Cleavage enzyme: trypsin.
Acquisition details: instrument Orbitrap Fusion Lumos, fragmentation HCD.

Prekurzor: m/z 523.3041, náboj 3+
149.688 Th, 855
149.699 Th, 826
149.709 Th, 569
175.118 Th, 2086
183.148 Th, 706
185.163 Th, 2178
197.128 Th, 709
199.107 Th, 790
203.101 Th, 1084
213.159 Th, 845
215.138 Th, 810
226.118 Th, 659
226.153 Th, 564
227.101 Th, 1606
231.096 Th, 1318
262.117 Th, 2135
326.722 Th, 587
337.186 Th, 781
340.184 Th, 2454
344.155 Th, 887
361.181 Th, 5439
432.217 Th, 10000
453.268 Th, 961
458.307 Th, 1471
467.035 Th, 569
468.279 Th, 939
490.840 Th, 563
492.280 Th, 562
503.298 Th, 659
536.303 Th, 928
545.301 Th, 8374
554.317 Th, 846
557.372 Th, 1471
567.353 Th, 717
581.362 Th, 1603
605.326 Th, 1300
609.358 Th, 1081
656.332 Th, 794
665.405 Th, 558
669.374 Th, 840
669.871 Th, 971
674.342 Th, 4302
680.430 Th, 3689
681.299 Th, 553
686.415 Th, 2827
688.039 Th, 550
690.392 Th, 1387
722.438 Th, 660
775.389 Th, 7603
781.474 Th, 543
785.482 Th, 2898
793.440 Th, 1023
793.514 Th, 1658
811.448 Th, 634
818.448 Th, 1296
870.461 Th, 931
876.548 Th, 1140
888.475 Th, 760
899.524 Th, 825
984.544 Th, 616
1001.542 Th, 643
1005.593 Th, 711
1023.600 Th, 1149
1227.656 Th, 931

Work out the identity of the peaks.
175.118 y_1, 361.181 y_3, 432.217 y_4, 545.301 y_5, 674.342 y_6, 775.389 y_7, 888.475 y_8, 1227.656 y_11, 213.159 b_2, 680.430 b_6, 793.514 b_7, 1023.600 b_9, 344.155 y_3-NH3, 656.332 y_6-H2O, 870.461 y_8-H2O, 492.280 y_9-H2O++, 605.326 y_11-H2O++, 669.374 y_12-H2O++, 876.548 b_8-H2O, 1005.593 b_9-H2O, 503.298 b_9-H2O++, 185.163 a_2, 197.128 internal LT-H2O, 199.107 internal PE-CO, 203.101 internal TE-CO, 215.138 internal LT, 226.153 internal KP, 227.101 internal PE, 231.096 internal TE, 340.184 internal PEL, 453.268 internal PELL, 468.279 internal LKPE, 554.317 internal PELLT, 669.871 y_12-H2O++ isotope

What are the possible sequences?
* VLKPELLTEIAGER	0.99